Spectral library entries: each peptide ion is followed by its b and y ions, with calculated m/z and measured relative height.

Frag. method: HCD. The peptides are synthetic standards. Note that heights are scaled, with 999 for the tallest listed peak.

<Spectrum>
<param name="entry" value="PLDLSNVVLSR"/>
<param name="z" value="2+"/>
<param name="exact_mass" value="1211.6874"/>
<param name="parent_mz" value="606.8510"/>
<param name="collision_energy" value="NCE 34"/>
<peaks>
<pt moz="175.1190" i="280" label="y1"/>
<pt moz="211.1441" i="999" label="b2"/>
<pt moz="262.1510" i="100" label="y2"/>
<pt moz="326.1711" i="777" label="b3"/>
<pt moz="375.2350" i="103" label="y3"/>
<pt moz="439.2551" i="92" label="b4"/>
<pt moz="474.3035" i="192" label="y4"/>
<pt moz="526.2871" i="22" label="b5"/>
<pt moz="573.3719" i="89" label="y5"/>
<pt moz="640.3301" i="25" label="b6"/>
<pt moz="687.4148" i="170" label="y6"/>
<pt moz="739.3985" i="43" label="b7"/>
<pt moz="774.4468" i="469" label="y7"/>
<pt moz="838.4669" i="23" label="b8"/>
<pt moz="887.5309" i="260" label="y8"/>
<pt moz="1002.5579" i="863" label="y9"/>
<pt moz="1115.6418" i="246" label="y10"/>
</peaks>
</Spectrum>

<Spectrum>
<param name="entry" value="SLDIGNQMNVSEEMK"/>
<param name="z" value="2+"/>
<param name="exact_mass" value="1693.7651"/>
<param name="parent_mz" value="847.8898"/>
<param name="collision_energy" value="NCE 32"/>
<peaks>
<pt moz="147.1128" i="183" label="y1"/>
<pt moz="201.1234" i="745" label="b2"/>
<pt moz="278.1533" i="197" label="y2"/>
<pt moz="316.1503" i="999" label="b3"/>
<pt moz="407.1959" i="45" label="y3"/>
<pt moz="536.2385" i="87" label="y4"/>
<pt moz="605.2656" i="30" label="y10(2+)"/>
<pt moz="623.2705" i="601" label="y5"/>
<pt moz="722.3389" i="186" label="y6"/>
<pt moz="836.3818" i="341" label="y7"/>
<pt moz="967.4223" i="328" label="y8"/>
<pt moz="1095.4810" i="148" label="y9"/>
<pt moz="1209.5238" i="129" label="y10"/>
<pt moz="1266.5453" i="607" label="y11"/>
<pt moz="1494.6562" i="33" label="y13"/>
</peaks>
</Spectrum>

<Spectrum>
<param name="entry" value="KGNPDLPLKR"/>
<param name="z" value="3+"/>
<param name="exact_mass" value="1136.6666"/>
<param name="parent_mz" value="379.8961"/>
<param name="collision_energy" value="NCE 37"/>
<peaks>
<pt moz="175.1190" i="410" label="y1"/>
<pt moz="186.1237" i="26" label="b2"/>
<pt moz="256.6268" i="4" label="b5(2+)"/>
<pt moz="257.1790" i="256" label="y4(2+)"/>
<pt moz="300.1666" i="318" label="b3"/>
<pt moz="303.2139" i="202" label="y2"/>
<pt moz="313.7210" i="19" label="y5(2+)"/>
<pt moz="397.2194" i="66" label="b4"/>
<pt moz="416.2980" i="404" label="y3"/>
<pt moz="419.7609" i="41" label="y7(2+)"/>
<pt moz="512.2463" i="348" label="b5"/>
<pt moz="513.3508" i="999" label="y4"/>
<pt moz="625.3304" i="42" label="b6"/>
<pt moz="626.4348" i="168" label="y5"/>
<pt moz="741.4617" i="70" label="y6"/>
<pt moz="838.5145" i="45" label="y7"/>
</peaks>
</Spectrum>

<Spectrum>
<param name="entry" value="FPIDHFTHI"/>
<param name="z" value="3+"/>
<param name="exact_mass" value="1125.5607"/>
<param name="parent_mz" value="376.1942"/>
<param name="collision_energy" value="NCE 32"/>
<peaks>
<pt moz="132.1019" i="236" label="y1"/>
<pt moz="245.1284" i="46" label="b2"/>
<pt moz="269.1608" i="999" label="y2"/>
<pt moz="327.6715" i="375" label="y5(2+)"/>
<pt moz="370.2085" i="551" label="y3"/>
<pt moz="385.1850" i="369" label="y6(2+)"/>
<pt moz="441.7271" i="214" label="y7(2+)"/>
<pt moz="473.2395" i="32" label="b4"/>
<pt moz="490.2534" i="113" label="y8(2+)"/>
<pt moz="517.2769" i="369" label="y4"/>
<pt moz="610.2984" i="355" label="b5"/>
<pt moz="654.3358" i="313" label="y5"/>
<pt moz="769.3628" i="452" label="y6"/>
<pt moz="882.4468" i="142" label="y7"/>
</peaks>
</Spectrum>

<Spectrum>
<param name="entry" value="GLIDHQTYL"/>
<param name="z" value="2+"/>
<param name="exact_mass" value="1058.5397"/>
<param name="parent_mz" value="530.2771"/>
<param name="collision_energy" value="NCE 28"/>
<peaks>
<pt moz="132.1019" i="646" label="y1"/>
<pt moz="171.1128" i="240" label="b2"/>
<pt moz="284.1969" i="35" label="b3"/>
<pt moz="295.1652" i="431" label="y2"/>
<pt moz="383.1981" i="100" label="b7(2+)"/>
<pt moz="396.2129" i="11" label="y3"/>
<pt moz="399.2238" i="98" label="b4"/>
<pt moz="445.2243" i="30" label="y7(2+)"/>
<pt moz="464.7298" i="28" label="b8(2+)"/>
<pt moz="524.2715" i="29" label="y4"/>
<pt moz="536.2827" i="87" label="b5"/>
<pt moz="661.3304" i="53" label="y5"/>
<pt moz="664.3413" i="194" label="b6"/>
<pt moz="765.3890" i="999" label="b7"/>
<pt moz="776.3574" i="156" label="y6"/>
<pt moz="889.4414" i="269" label="y7"/>
<pt moz="928.4523" i="554" label="b8"/>
</peaks>
</Spectrum>

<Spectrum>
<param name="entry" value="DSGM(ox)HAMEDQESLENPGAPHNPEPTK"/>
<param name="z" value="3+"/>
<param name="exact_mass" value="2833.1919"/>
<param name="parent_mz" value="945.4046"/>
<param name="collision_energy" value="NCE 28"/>
<peaks>
<pt moz="147.1128" i="77" label="y1"/>
<pt moz="345.2133" i="488" label="y3"/>
<pt moz="411.7089" i="42" label="y7(2+)"/>
<pt moz="460.2352" i="390" label="y8(2+)"/>
<pt moz="544.1820" i="84" label="b5"/>
<pt moz="559.6975" i="95" label="b10(2+)"/>
<pt moz="571.3086" i="455" label="y5"/>
<pt moz="572.7909" i="994" label="y11(2+)"/>
<pt moz="615.2191" i="300" label="b6"/>
<pt moz="624.2188" i="239" label="b11(2+)"/>
<pt moz="629.8124" i="243" label="y12(2+)"/>
<pt moz="667.7348" i="242" label="b12(2+)"/>
<pt moz="685.3515" i="231" label="y6"/>
<pt moz="694.3337" i="100" label="y13(2+)"/>
<pt moz="724.2769" i="85" label="b13(2+)"/>
<pt moz="746.2596" i="166" label="b7"/>
<pt moz="788.7982" i="186" label="b14(2+)"/>
<pt moz="794.3917" i="81" label="y15(2+)"/>
<pt moz="822.4105" i="58" label="y7"/>
<pt moz="845.8196" i="80" label="b15(2+)"/>
<pt moz="875.3022" i="151" label="b8"/>
<pt moz="919.4632" i="938" label="y8"/>
<pt moz="922.8568" i="61" label="b17(2+)"/>
<pt moz="980.4557" i="49" label="y18(2+)"/>
<pt moz="990.5003" i="103" label="y9"/>
<pt moz="1047.5217" i="220" label="y10"/>
<pt moz="1075.4312" i="94" label="b20(2+)"/>
<pt moz="1110.4973" i="126" label="y20(2+)"/>
<pt moz="1118.3877" i="142" label="b10"/>
<pt moz="1132.4526" i="138" label="b21(2+)"/>
<pt moz="1144.5746" i="999" label="y11"/>
<pt moz="1146.0159" i="60" label="y21(2+)"/>
<pt moz="1245.5002" i="122" label="b23(2+)"/>
<pt moz="1247.4303" i="226" label="b11"/>
<pt moz="1258.6174" i="280" label="y12"/>
<pt moz="1334.4624" i="176" label="b12"/>
<pt moz="1387.6600" i="216" label="y13"/>
<pt moz="1447.5464" i="89" label="b13"/>
<pt moz="1576.5890" i="198" label="b14"/>
<pt moz="1690.6320" i="124" label="b15"/>
</peaks>
</Spectrum>

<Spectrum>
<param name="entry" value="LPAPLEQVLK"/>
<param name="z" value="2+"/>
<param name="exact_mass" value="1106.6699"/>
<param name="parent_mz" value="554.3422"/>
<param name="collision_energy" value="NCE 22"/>
<peaks>
<pt moz="147.1128" i="43" label="y1"/>
<pt moz="211.1441" i="182" label="b2"/>
<pt moz="260.1969" i="22" label="y2"/>
<pt moz="282.1812" i="273" label="b3"/>
<pt moz="359.2653" i="4" label="y3"/>
<pt moz="379.2340" i="6" label="b4"/>
<pt moz="413.7553" i="143" label="y7(2+)"/>
<pt moz="449.2738" i="212" label="y8(2+)"/>
<pt moz="487.3239" i="17" label="y4"/>
<pt moz="492.3181" i="5" label="b5"/>
<pt moz="497.8002" i="999" label="y9(2+)"/>
<pt moz="616.3665" i="20" label="y5"/>
<pt moz="621.3607" i="14" label="b6"/>
<pt moz="729.4505" i="29" label="y6"/>
<pt moz="749.4192" i="7" label="b7"/>
<pt moz="826.5033" i="508" label="y7"/>
<pt moz="848.4876" i="38" label="b8"/>
<pt moz="897.5404" i="288" label="y8"/>
<pt moz="961.5717" i="47" label="b9"/>
<pt moz="994.5931" i="73" label="y9"/>
</peaks>
</Spectrum>

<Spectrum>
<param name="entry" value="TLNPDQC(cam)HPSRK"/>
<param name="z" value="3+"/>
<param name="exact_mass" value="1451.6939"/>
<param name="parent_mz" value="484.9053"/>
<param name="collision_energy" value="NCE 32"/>
<peaks>
<pt moz="147.1128" i="82" label="y1"/>
<pt moz="215.1390" i="224" label="b2"/>
<pt moz="456.7271" i="130" label="y7(2+)"/>
<pt moz="487.2987" i="256" label="y4"/>
<pt moz="514.2405" i="158" label="y8(2+)"/>
<pt moz="562.7669" i="999" label="y9(2+)"/>
<pt moz="619.7884" i="435" label="y10(2+)"/>
<pt moz="624.3576" i="110" label="y5"/>
<pt moz="676.3304" i="60" label="y11(2+)"/>
<pt moz="784.3882" i="67" label="y6"/>
<pt moz="912.4468" i="109" label="y7"/>
<pt moz="1027.4738" i="77" label="y8"/>
</peaks>
</Spectrum>

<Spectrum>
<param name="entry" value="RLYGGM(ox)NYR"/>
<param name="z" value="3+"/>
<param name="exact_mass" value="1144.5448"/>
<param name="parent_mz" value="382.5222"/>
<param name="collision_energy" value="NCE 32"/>
<peaks>
<pt moz="175.1190" i="491" label="y1"/>
<pt moz="270.1924" i="434" label="b2"/>
<pt moz="338.1823" i="374" label="y2"/>
<pt moz="433.2558" i="255" label="b3"/>
<pt moz="452.2252" i="481" label="y3"/>
<pt moz="490.2773" i="419" label="b4"/>
<pt moz="547.2987" i="999" label="b5"/>
<pt moz="599.2606" i="33" label="y4"/>
<pt moz="694.3341" i="26" label="b6"/>
<pt moz="713.3035" i="27" label="y6"/>
</peaks>
</Spectrum>

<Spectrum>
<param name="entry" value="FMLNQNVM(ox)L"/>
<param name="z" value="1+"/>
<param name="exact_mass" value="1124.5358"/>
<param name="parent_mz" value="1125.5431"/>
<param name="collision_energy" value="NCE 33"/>
<peaks>
<pt moz="279.1162" i="999" label="b2"/>
<pt moz="279.1373" i="518" label="y2"/>
<pt moz="378.2057" i="265" label="y3"/>
<pt moz="392.2002" i="365" label="b3"/>
<pt moz="506.2432" i="365" label="b4"/>
<pt moz="634.3018" i="507" label="b5"/>
<pt moz="748.3447" i="199" label="b6"/>
<pt moz="847.4131" i="228" label="b7"/>
</peaks>
</Spectrum>

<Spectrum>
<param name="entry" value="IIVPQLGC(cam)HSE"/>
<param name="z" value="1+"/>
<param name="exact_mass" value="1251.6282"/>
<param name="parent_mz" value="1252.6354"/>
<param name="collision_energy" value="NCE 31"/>
<peaks>
<pt moz="227.1754" i="13" label="b2"/>
<pt moz="372.1514" i="48" label="y3"/>
<pt moz="532.1820" i="49" label="y4"/>
<pt moz="551.3552" i="16" label="b5"/>
<pt moz="589.2035" i="128" label="y5"/>
<pt moz="664.4392" i="32" label="b6"/>
<pt moz="702.2875" i="142" label="y6"/>
<pt moz="721.4607" i="14" label="b7"/>
<pt moz="830.3461" i="11" label="y7"/>
<pt moz="881.4913" i="51" label="b8"/>
<pt moz="927.3989" i="999" label="y8"/>
<pt moz="1018.5502" i="101" label="b9"/>
<pt moz="1026.4673" i="166" label="y9"/>
<pt moz="1105.5823" i="96" label="b10"/>
<pt moz="1139.5514" i="7" label="y10"/>
</peaks>
</Spectrum>